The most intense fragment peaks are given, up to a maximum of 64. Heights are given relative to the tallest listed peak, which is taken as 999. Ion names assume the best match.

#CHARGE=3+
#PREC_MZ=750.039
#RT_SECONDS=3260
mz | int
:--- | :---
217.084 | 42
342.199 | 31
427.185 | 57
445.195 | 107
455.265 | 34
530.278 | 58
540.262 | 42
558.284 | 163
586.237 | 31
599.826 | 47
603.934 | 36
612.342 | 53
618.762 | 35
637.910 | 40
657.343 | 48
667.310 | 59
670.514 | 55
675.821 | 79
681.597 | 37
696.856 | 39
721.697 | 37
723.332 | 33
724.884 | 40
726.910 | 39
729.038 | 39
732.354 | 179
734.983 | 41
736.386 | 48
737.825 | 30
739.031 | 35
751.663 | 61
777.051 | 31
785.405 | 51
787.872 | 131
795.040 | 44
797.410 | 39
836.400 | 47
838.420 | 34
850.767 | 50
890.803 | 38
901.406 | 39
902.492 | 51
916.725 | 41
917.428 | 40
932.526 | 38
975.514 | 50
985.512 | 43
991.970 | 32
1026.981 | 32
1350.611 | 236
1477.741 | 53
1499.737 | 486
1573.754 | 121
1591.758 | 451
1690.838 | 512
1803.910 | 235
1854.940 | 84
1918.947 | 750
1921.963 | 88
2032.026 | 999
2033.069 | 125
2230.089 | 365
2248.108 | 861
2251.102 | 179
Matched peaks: [(1350.611, "y10"), (675.821, "y10²⁺"), (732.354, "y11²⁺ +I"), (1591.758, "y12 +Q"), (1690.838, "y13 +V"), (1803.910, "y14 +L"), (1918.947, "y15 +D"), (2032.026, "y16 +I"), (217.084, "b2 +SE"), (445.195, "b4 +ID"), (558.284, "b5 +L"), (657.343, "b6 +V"), (785.405, "b7 +Q"), (724.884, "b12²⁺"), (667.310, "y10-NH3²⁺"), (1573.754, "y12-H2O"), (787.872, "y12-NH3²⁺"), (1854.940, "y15-CH4SO"), (427.185, "b4-H2O"), (540.262, "b5-H2O"), (2248.108, "prec")]
Top candidate: SEIDLVQIKQM[Oxidation]FSQM[Oxidation]YQK
Confidence: 0.90
Molecular formula: C98H158N24O32S2 | Matched intensity: 65% | Bond coverage: 8 of 17 | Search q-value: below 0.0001 | Species: Bos taurus | Neutral mass: 2247.095 Da

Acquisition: Derived from Bos taurus. Sample details: material: feces; setting: rewilded free-ranging herd, forest and coastal foraging; extract: microbial cell protein, in-gel tryptic digest. Digested with trypsin. Instrument: timsTOF Pro.